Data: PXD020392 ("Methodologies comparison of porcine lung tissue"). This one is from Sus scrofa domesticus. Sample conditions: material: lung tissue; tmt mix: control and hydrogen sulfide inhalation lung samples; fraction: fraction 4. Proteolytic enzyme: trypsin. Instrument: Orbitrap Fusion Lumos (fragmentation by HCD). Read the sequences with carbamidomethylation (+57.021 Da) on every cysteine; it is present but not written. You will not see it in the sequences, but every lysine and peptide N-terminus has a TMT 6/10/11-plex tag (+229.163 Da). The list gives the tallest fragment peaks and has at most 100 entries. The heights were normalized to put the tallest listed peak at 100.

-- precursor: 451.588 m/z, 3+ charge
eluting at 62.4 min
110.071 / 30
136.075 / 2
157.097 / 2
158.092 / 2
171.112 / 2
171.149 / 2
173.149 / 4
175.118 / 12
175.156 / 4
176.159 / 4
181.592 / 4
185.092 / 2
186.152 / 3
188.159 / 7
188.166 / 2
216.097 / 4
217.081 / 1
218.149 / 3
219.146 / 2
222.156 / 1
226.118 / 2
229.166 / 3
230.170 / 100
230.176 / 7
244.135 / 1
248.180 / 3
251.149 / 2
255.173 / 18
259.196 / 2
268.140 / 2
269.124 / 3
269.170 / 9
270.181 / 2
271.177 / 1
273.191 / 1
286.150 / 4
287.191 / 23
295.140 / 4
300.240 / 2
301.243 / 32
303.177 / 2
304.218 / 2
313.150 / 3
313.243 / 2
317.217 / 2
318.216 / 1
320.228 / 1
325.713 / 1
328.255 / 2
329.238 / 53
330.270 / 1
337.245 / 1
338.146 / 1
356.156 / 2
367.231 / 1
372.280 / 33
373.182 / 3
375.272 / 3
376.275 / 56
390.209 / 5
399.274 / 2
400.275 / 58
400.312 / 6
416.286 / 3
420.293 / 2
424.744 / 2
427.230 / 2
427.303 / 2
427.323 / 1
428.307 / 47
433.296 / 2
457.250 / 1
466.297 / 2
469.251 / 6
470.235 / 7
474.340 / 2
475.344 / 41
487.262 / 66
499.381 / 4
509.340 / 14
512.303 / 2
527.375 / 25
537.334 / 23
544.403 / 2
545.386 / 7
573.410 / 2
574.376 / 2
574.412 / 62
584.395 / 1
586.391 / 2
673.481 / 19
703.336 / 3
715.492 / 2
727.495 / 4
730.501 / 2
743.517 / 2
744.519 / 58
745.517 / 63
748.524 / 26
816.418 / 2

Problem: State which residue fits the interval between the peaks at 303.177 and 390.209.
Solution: Spacing 87.032 -> serine (S), residue mass 87.032.

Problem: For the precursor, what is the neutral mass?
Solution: The m/z less the proton mass (1.00728), all multiplied by 3, is 1351.742 Da.

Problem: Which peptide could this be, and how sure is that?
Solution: {"GLHLTDPSQR": "99%"}

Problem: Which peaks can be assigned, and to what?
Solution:
175.12  y1
303.18  y2
390.21  y3
487.26  y4
244.14  y4^2
703.34  y6
816.42  y7
287.19  b1
400.28  b2
537.33  b3
269.17  b3^2
325.71  b4^2
158.09  y1-NH3
286.15  y2-NH3
373.18  y3-NH3
469.25  y4-H2O
470.24  y4-NH3
367.23  b5-H2O^2
424.74  b6-H2O^2
259.20  a1
372.28  a2
509.34  a3
295.14  int. PSQ-H2O
313.15  int. PSQ
110.07  imm. H
230.17  whole tag